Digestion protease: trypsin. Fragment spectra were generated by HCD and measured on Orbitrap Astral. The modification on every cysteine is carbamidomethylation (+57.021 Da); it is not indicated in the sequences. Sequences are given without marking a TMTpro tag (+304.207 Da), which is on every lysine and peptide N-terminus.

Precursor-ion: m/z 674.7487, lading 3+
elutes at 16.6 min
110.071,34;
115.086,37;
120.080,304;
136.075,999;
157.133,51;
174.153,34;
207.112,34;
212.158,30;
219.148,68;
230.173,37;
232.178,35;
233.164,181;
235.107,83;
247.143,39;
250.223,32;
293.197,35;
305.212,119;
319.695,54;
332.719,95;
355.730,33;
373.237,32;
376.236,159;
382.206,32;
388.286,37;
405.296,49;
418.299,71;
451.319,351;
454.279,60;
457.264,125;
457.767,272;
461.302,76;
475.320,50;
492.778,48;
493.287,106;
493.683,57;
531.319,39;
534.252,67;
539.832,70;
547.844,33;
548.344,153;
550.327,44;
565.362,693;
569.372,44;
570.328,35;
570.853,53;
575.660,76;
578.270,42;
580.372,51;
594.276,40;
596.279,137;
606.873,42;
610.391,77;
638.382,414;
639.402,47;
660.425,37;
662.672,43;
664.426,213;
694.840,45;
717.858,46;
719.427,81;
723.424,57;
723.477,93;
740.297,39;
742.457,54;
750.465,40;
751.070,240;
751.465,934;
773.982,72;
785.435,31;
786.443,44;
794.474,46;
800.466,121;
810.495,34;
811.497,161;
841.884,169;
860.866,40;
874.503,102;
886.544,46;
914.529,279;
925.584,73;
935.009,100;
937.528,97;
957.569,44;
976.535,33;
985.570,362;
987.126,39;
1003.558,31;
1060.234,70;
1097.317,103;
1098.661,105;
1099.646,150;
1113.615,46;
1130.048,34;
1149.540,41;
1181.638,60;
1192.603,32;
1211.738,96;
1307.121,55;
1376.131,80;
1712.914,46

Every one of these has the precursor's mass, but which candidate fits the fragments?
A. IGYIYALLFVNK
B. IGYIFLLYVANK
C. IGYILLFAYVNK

A (IGYIYALLFVNK). Matched b and y ion counts: 13 for A, 6 for B and 8 for C.

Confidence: 99%
Fragment annotation: 451.319 -> y1+ | 565.362 -> y2+ | 664.426 -> y3+ | 332.719 -> y3++ | 811.497 -> y4+ | 418.299 -> b1+ | 475.320 -> b2+ | 638.382 -> b3+ | 751.465 -> b4+ | 914.529 -> b5+ | 985.570 -> b6+ | 1098.661 -> b7+ | 1211.738 -> b8+ | 794.474 -> y4-NH3+ | 454.279 -> y5-NH3++ | 610.391 -> a3+ | 957.569 -> a6+ | 207.112 -> int YA-CO | 219.148 -> int FV-CO | 235.107 -> int YA | 247.143 -> int FV | 120.080 -> immonium F | 136.075 -> immonium Y | 305.212 -> intact tag